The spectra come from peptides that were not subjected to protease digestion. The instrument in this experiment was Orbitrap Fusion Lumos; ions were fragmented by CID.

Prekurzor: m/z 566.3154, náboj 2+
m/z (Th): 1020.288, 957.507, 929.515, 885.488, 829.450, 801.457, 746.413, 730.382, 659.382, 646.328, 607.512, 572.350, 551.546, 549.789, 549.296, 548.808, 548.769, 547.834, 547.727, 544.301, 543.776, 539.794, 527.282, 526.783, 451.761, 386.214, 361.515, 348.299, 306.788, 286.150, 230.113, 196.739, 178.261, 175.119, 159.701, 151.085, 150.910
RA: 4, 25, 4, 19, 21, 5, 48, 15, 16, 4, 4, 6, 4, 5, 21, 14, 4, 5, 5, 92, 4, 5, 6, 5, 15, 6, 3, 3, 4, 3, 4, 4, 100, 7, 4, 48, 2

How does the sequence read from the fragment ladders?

Precursor m/z 566.3154, charge 2+, neutral mass 1130.616 Da.

Here is the y series, read from the C-terminus and starting from water plus a proton (19.018):
y1 175.119: +156.101 = R
y? 572.350: +397.231 = residues left unassigned
y? 659.382: +87.032 = S
y? 746.413: +87.031 = S
From the last y ion to the intact peptide (MH+): 385.21 = residues left unassigned

b ions in order from the N-terminus, measured from a proton (1.007):
b2 230.113: +229.106 = maybe Q + T; order not shown
b3 386.214: +156.101 = R
b? 730.382: +344.168 = residues left unassigned
b? 829.450: +99.068 = V
b? 957.507: +128.057 = Q
Last b ion to whole peptide (MH+, less water): 156.11 = R

Across the two ladders, b 730.382 to the complement of y 572.350: 170.10 = maybe A + V, or G + L/I; order not shown

Together the steps give [229.106]RSS[170.10]VQR, with each open stretch written as its mass.

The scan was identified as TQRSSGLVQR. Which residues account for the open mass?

229.106 Da is TQ, whose residues add up to 229.106.
170.10 Da is GL, whose residues add up to 170.106.
Its calculated mass is 1130.616 Da, and the precursor gives 1130.616.

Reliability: very strong
Identified fragments:
y1: 175.119
b2: 230.113
y2-NH3: 286.150
b3: 386.214
y8^2: 451.761
y5: 572.350
y6: 659.382
b7: 730.382
y7: 746.413
a8: 801.457
b8: 829.450
y8-NH3: 885.488
a9: 929.515
b9: 957.507